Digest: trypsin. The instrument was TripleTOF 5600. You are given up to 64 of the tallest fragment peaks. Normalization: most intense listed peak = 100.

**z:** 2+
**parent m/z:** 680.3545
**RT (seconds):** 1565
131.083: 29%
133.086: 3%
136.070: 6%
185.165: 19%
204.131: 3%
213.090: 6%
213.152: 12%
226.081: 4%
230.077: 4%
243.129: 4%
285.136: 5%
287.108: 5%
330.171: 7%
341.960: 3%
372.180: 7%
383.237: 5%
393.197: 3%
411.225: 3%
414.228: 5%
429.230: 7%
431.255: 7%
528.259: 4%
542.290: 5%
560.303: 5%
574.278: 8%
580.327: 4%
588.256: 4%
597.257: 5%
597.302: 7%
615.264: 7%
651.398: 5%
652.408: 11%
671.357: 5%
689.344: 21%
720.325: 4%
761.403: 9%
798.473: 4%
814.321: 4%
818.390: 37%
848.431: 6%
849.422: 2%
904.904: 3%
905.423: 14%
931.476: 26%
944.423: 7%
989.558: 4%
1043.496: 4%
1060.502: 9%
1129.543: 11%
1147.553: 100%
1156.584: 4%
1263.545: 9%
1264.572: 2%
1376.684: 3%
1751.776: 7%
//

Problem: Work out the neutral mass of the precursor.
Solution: M = (m/z − 1.00728) × 2 = 1358.694 Da.

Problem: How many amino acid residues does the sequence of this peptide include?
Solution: Residues: 12.

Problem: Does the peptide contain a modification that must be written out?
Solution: No modifications to list.

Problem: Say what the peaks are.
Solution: {"204.131": "y2 +GK", "431.255": "y4 +NI", "560.303": "y5 +E", "689.344": "y6 +E", "818.390": "y7 +E", "931.476": "y8 +L", "1060.502": "y9 +E", "1147.553": "y10 +S", "574.278": "y10²⁺", "429.230": "b4", "671.357": "b6 +LE", "1043.496": "b9 +EEN", "1156.584": "b10 +I", "414.228": "y4-NH3", "542.290": "y5-H2O", "1129.543": "y10-H2O", "411.225": "b4-H2O", "185.165": "a2"}

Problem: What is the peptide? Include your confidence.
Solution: LVSELEEENIGK
How sure: near certain, 99%

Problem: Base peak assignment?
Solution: m/z: 1147.553 | Ion: y10 | Description: the last 10 residues (SELEEENIGK), charge 1+